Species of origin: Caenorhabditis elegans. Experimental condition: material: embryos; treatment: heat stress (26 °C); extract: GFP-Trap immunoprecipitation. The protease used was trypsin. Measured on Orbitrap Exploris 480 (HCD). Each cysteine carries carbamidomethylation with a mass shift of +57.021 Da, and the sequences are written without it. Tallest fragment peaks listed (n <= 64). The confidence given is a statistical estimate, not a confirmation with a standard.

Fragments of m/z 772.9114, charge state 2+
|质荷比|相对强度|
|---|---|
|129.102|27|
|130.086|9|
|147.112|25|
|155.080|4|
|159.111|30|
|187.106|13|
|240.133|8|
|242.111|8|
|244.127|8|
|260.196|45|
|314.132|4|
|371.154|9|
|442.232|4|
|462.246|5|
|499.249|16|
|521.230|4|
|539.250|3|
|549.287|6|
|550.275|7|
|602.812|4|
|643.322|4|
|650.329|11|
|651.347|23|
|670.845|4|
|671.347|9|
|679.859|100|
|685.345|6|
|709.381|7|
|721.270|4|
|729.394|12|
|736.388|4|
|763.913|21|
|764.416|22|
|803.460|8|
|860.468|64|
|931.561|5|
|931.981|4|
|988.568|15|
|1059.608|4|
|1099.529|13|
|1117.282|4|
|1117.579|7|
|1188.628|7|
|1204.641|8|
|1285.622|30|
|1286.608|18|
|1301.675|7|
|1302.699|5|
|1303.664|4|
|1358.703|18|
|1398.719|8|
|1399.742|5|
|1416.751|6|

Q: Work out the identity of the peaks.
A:
mz,ion
147.112,y1 +K
260.196,y2 +L
549.287,y5 +SSD
650.329,y6 +T
860.468,y8 +PI
988.568,y9 +K
1204.641,y11 +SE
1301.675,y12 +P
651.347,y12^2+
1358.703,y13 +G
679.859,y13^2+
729.394,y14^2+ +V
187.106,b2 +SV
244.127,b3 +G
685.345,b7
1285.622,b13
643.322,b13^2+
1398.719,b14 +L
129.102,y1-H2O
130.086,y1-NH3
670.845,y13-H2O^2+
671.347,y13-NH3^2+
539.250,b6-H2O
159.111,a2
763.913,p-H2O^2+
155.080,int(GP)
242.111,int(GPS)
314.132,int(PSE)
371.154,int(GPSE)
764.416,p-H2O^2+ iso1

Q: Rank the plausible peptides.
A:
#1 SVGPSEKPITSSDLK - 99%

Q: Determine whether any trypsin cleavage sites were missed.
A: It has none.